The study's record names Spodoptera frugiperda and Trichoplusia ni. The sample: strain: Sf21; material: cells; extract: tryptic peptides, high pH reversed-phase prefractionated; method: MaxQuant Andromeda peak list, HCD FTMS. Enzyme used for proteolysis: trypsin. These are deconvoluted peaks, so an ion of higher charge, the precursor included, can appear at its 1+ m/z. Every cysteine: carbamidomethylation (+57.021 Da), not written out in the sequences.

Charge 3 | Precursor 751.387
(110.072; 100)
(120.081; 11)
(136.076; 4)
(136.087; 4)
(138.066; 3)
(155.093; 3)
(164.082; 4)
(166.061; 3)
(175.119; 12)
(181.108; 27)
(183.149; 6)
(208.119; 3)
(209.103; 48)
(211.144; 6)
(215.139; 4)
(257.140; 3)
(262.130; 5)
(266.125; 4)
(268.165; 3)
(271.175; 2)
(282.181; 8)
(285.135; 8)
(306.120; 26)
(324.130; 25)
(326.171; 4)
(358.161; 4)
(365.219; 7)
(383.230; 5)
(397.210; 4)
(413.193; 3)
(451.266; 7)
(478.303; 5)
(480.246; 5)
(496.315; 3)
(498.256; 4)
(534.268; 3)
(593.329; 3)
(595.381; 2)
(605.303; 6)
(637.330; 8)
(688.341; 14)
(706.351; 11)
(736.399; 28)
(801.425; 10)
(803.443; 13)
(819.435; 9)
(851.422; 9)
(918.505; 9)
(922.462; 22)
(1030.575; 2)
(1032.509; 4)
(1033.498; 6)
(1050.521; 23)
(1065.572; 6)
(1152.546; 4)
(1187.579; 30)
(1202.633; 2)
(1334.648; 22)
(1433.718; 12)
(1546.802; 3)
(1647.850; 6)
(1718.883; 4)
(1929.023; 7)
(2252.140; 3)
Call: HADPLATIVFHQADVGEYIR
Probability: 99%
Modified residues: none; Molecular formula: C102H154N28O30; Theoretical neutral mass: 2251.1386 Da; Intensity explained: 89%; Bond coverage: 15 of 19; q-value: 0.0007; Neutral mass: 2251.139 Da; Order not shown by the fragments: H1-A2, P4-L5, G16-E17, Y18-I19
Explained peaks: 175.119 y1, 451.266 y3, 637.330 y5, 736.399 y6, 851.422 y7, 922.462 y8, 1050.521 y9, 1187.579 y10, 1334.648 y11, 1433.718 y12, 1546.802 y13, 1647.850 y14, 1718.883 y15, 1929.023 y17, 209.103 b2, 324.130 b3, 534.268 b5, 605.303 b6, 706.351 b7, 819.435 b8, 918.505 b9, 1065.572 b10, 1202.633 b11, 271.175 y2-NH3, 1032.509 y9-H2O, 1033.498 y9-NH3, 306.120 b3-H2O, 688.341 b7-H2O, 801.425 b8-H2O, 181.108 a2, 2252.140 p, 183.149 internal PL-CO, 211.144 internal PL, 215.139 internal TI, 257.140 internal FH-CO, 266.125 internal HQ, 282.181 internal PLA, 285.135 internal FH, 326.171 internal DPL, 383.230 internal PLAT, 397.210 internal ADPL, 413.193 internal FHQ, 496.315 internal PLATI, 595.381 internal PLATIV, 110.072 immonium H, 120.081 immonium F, 136.076 immonium Y